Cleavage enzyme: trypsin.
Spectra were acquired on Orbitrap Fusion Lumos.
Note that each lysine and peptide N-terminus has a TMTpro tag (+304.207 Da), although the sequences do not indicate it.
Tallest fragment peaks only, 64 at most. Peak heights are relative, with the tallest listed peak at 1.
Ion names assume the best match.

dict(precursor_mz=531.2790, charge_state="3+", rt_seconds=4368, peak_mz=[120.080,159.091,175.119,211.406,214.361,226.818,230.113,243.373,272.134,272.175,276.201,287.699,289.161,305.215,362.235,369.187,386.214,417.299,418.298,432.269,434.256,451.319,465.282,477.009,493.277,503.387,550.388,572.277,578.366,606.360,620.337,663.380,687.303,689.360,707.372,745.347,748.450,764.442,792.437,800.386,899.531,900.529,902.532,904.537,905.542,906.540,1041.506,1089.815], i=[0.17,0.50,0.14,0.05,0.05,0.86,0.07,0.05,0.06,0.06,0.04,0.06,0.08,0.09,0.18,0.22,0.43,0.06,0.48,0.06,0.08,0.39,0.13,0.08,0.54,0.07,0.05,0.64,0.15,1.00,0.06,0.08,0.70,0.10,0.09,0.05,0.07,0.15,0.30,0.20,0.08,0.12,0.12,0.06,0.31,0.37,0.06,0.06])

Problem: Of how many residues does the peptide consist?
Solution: 11 residues in total.

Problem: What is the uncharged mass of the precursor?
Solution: Using (m/z − 1.00728) × 3, the mass is 1590.815 Da.

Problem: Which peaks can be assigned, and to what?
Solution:
159.091 → immonium W
175.119 → y1
272.134 → y2-NH3
289.161 → y2
305.215 → intact tag
362.235 → b1
369.187 → y3-NH3
386.214 → y3
465.282 → a2
493.277 → b2
572.277 → y5
578.366 → a3
606.360 → b3
687.303 → y6
764.442 → a4
792.437 → b4
800.386 → y7

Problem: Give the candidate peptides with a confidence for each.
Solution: GMLWIDGEPNR - very strong

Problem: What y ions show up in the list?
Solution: y1, y2, y3, y5, y6 and y7.